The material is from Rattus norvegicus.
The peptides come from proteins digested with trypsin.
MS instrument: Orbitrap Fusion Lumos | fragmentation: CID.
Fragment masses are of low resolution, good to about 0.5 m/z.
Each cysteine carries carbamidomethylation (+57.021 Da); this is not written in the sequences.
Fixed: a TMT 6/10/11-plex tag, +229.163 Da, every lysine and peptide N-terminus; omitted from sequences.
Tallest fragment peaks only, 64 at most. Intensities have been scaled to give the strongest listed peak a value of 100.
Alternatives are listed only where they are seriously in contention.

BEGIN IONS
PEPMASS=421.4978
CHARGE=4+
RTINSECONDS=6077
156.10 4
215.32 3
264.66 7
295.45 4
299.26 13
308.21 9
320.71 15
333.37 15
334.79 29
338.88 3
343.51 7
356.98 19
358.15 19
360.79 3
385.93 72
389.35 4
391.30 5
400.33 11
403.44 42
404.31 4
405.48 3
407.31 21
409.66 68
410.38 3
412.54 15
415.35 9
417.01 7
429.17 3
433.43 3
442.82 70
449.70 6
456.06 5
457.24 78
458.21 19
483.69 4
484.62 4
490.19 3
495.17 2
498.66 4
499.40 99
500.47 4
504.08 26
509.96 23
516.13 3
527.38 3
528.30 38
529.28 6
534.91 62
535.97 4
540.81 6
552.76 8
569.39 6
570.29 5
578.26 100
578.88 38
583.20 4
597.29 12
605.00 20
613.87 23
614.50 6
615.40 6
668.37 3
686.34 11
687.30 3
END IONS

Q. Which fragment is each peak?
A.
156.10: y_1
333.37: y_6 3+
334.79: b_6-H2O 2+
356.98: y_7 3+
358.15: b_2
385.93: y_8 3+
400.33: b_7 2+
407.31: y_4 2+
409.66: y_9 3+
442.82: y_10 3+ or y_5 2+
457.24: b_3
458.21: b_3 isotope
499.40: y_6 2+
504.08: b_9 2+ or b_11-H2O 3+
528.30: b_4
529.28: b_4 isotope
534.91: y_7 2+
578.26: y_8 2+
597.29: b_5-H2O
605.00: y_9-H2O 2+
613.87: y_9 2+
686.34: b_6
687.30: b_6 isotope

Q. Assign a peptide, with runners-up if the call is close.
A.
  AGVASALAHKYH - very strong, 99%

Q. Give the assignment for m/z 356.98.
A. The ion at m/z 356.98 is y_7 3+, corresponding to the last 7 residues (ALAHKYH), charge 3+.

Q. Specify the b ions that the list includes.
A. b2, b3, b4, b6 and b7.

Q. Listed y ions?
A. y1, y4, y6, y7, y8 and y9.

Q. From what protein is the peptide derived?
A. Hemoglobin subunit beta-2 (P11517), residues 136 to 147 (not unique: other genes encoding it, 4).